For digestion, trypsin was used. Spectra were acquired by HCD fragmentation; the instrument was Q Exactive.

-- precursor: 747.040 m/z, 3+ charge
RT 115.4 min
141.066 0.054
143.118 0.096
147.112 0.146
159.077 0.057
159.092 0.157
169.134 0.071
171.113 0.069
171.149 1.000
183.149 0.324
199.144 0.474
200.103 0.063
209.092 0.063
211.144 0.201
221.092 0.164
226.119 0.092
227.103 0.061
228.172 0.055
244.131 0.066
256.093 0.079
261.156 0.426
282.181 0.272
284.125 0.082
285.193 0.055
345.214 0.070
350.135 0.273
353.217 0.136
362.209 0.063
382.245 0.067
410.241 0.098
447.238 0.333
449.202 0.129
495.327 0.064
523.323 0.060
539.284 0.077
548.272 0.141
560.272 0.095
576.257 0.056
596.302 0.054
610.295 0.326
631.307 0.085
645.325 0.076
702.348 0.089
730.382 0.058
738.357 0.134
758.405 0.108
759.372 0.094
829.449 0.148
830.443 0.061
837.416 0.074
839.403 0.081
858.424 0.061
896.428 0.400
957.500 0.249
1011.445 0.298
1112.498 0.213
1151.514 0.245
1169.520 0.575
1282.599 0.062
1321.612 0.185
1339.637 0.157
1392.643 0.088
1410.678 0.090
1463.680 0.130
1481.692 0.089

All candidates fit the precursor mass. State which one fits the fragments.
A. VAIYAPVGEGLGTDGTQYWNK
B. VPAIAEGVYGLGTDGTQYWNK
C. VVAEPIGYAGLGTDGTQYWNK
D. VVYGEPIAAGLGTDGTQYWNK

VVYGEPIAAGLGTDGTQYWNK, candidate D.

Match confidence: 0.99
Fragment ions: a2 at 171.149, y10 at 1169.520, b2 at 199.144, y2 at 261.156, y7 at 896.428, y3 at 447.238, y4 at 610.295, internal PI-CO at 183.149, y8 at 1011.445, internal YGE at 350.135, internal PIA at 282.181, b10 at 957.500, y10-H2O at 1151.514, y9 at 1112.498, internal PI at 211.144, y12-H2O at 1321.612, internal YG at 221.092, W immonium at 159.092, y12 at 1339.637, b8 at 829.449, y1 at 147.112, b5 at 548.272, internal PIAA at 353.217, y5 at 738.357, y14-H2O at 1463.680, internal VYGE at 449.202, b7 at 758.405, internal PIAAG at 410.241, internal GL-CO at 143.118, y13 at 1410.678, y14 at 1481.692, y13-H2O at 1392.643, internal GEP at 284.125, y6 at 839.403, b6 at 645.325, y16-H2O 2+ at 837.416, internal GL at 171.113, y2-NH3 at 244.131, internal AAG at 200.103, internal EP-H2O at 209.092, b3 at 362.209, y11 at 1282.599, internal EP at 227.103, internal PIAAGL at 523.323, internal GT at 159.077, y10-H2O 2+ at 576.257, internal GT-H2O at 141.066